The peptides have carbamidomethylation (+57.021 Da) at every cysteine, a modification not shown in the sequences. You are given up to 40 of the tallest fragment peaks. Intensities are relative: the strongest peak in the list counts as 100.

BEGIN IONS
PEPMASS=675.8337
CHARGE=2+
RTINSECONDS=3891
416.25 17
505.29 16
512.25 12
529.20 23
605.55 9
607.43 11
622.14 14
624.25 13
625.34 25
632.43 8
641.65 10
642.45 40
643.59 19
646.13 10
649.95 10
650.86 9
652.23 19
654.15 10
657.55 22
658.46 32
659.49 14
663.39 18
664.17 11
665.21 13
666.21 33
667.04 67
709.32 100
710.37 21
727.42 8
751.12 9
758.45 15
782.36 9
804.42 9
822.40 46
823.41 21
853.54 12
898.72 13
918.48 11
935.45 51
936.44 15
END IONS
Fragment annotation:
416.25 b(4)
505.29 y(5)
512.25 b(5)-NH3
529.20 b(5)
624.25 b(6)-H2O
625.34 b(6)-NH3
632.43 y(12)^2
642.45 b(6)
643.59 b(6)+i
652.23 y(6)
667.04 p-H2O^2
709.32 y(7)
710.37 y(7)+i
804.42 y(8)-H2O
822.40 y(8)
823.41 y(8)+i
918.48 y(9)-NH3
935.45 y(9)
936.44 y(9)+i
Putative peptide: SDNVLLGM(+15.99)N(+0.98)GSVK
Conf.: strong, 90%
Share of listed intensity explained: 64%; Cleavages seen: 6 of 12; Neutral mass: 1349.653 Da; Order taken from the database: D2-V4, N9-K13

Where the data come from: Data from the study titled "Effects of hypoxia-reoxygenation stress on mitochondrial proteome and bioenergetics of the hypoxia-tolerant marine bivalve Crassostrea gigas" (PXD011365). The sample was prepared from Magallana gigas. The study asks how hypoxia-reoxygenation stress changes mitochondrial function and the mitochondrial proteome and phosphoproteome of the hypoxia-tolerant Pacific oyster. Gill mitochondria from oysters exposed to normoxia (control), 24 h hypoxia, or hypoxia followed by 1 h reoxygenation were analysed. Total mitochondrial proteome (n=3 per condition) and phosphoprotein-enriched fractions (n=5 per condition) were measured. Proteins were digested with trypsin. How were the ions fragmented? By CID. Expect fragment mass errors of up to 0.5 m/z.